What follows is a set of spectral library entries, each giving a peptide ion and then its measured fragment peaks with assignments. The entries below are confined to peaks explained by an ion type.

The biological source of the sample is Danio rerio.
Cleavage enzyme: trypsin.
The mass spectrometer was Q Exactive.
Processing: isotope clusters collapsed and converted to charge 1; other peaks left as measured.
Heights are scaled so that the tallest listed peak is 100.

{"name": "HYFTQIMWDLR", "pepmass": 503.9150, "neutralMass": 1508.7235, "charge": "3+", "peaks": [[101.071,14,"immonium Q"],[104.053,29,"immonium M"],[110.072,23,"immonium H"],[120.081,27,"immonium F"],[136.076,32,"immonium Y"],[158.092,6,"y1-NH3"],[159.091,22,"immonium W"],[175.119,30,"y1"],[201.123,15,"internal DL-CO"],[229.118,4,"internal DL"],[230.113,3,"internal TQ"],[271.176,6,"y2-NH3"],[273.135,16,"a2"],[288.203,100,"y2"],[301.129,37,"b2"],[330.151,5,"b5-H2O²⁺"],[403.229,14,"y3"],[430.186,16,"b3-H2O"],[433.154,4,"internal MWD"],[448.198,12,"b3"],[531.234,37,"b4-H2O"],[549.246,10,"b4"],[572.280,11,"y4-NH3"],[589.308,59,"y4"],[649.308,3,"a5"],[659.288,11,"b5-H2O"],[677.303,24,"b5"],[720.347,53,"y5"],[790.385,11,"b6"],[833.430,12,"y6"]]}
Assignment confidence: 0.99

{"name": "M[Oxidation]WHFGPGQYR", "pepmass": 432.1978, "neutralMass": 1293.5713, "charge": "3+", "peaks": [[101.071,10,"immonium Q"],[110.071,21,"immonium H"],[120.081,80,"immonium F"],[127.087,6,"internal GP-CO"],[136.076,6,"immonium Y"],[155.081,5,"internal GP"],[158.092,5,"y1-NH3"],[159.092,3,"immonium W"],[175.119,19,"y1"],[186.086,4,"internal GQ"],[257.140,6,"internal HF-CO"],[270.123,4,"b2-CH4SO"],[283.140,6,"internal PGQ"],[285.137,3,"internal HF"],[302.147,11,"y5-NH3²⁺"],[321.156,6,"y2-NH3"],[324.145,10,"internal WH"],[338.180,28,"y2"],[407.182,29,"b3-CH4SO"],[449.215,5,"y3-NH3"],[466.241,20,"y3"],[471.180,5,"b3"],[481.238,5,"y8²⁺"],[506.235,13,"y4-NH3"],[523.262,90,"y4"],[554.247,11,"b4-CH4SO"],[565.762,5,"y9-NH3²⁺"],[603.284,5,"y5-NH3"],[611.272,25,"b5-CH4SO"],[620.314,100,"y5"],[660.311,2,"y6-NH3"],[675.269,3,"b5"],[677.338,20,"y6"]]}
Assignment confidence: 0.99